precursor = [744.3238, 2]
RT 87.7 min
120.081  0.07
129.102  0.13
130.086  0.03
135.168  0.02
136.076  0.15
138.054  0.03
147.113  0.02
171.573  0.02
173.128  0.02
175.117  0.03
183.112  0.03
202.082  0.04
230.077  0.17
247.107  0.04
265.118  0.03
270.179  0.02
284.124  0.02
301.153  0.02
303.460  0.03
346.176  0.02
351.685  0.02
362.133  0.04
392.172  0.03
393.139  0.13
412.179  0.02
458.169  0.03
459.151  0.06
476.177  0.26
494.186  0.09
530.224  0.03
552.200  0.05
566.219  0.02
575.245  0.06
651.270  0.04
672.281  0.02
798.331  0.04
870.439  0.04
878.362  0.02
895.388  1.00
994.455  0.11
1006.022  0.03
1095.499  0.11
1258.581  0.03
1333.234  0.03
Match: NDYTVPFVC[+57.0215]GC[+57.0215]R
Match confidence: very high, 99%
Formula: C63H94N18O20S2
Monoisotopic mass: 1486.6333 Da
Cleavages seen: 9 of 11
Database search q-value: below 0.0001
Precursor neutral mass: 1486.633 Da
Fragment matches:
120.081: imm F
136.076: imm Y
175.117: y1
202.082: a2
230.077: b2
247.107: int YT-H2O
265.118: int YT
392.172: y3
393.139: b3
476.177: b4-H2O
494.186: b4
552.200: y4
575.245: b5-H2O
651.270: y5
798.331: y6
878.362: y7-NH3
895.388: y7
994.455: y8
1095.499: y9
1258.581: y10

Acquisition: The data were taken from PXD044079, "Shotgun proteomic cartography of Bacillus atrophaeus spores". The sample was taken from Bacillus atrophaeus ATCC 9372. Sample conditions: strain: ATCC 9372; material: spores; extract: SDS-PAGE single band, trypsin digest. The protein sample was treated with trypsin for digestion. Instrument used: Q Exactive HF.